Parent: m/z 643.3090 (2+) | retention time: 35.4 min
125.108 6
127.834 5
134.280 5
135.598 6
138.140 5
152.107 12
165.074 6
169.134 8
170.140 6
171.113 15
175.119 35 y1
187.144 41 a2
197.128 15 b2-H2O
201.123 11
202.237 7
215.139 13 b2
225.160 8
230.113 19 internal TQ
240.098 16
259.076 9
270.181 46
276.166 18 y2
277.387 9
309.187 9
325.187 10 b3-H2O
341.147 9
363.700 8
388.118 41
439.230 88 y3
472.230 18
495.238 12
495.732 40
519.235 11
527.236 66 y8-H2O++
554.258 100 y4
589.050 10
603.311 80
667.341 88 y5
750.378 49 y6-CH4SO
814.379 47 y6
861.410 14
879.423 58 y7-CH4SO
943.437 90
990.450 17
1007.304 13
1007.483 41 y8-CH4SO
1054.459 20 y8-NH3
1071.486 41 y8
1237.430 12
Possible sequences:
1. LTQEM[Oxidation]LDYTR (near certain, 99%)
PTMs: oxidation on M5; Monoisotopic mass: 1284.6020 Da; Error: +1.1 ppm; Protein: Poly(3-hydroxyalkanoate) polymerase subunit PhaC (THSYN_06910, A0A2K8U579); Residues: 11-20; Taxon: Candidatus Thiodictyon; Measured neutral mass: 1284.603 Da

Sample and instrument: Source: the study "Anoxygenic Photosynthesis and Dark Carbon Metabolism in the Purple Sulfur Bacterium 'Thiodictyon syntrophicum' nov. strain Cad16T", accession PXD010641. Sample source (organism): Candidatus Thiodictyon syntrophicum str. Cad16. Purple sulfur bacterium str. Cad16T cultures were incubated in dialysis bags in the Lake Cadagno chemocline for three months. Samples were taken during day (light) and night (dark) to compare the proteome by label-free quantitative proteomics. Sample conditions: strain: Cad16T; genome: GCA_002813775.1; material: cells from in situ dialysis bag culture; medium: autotrophic Pfennig's medium II; setting: Lake Cadagno chemocline, in situ. The digest was prepared with trypsin. Acquired on Q Exactive with HCD.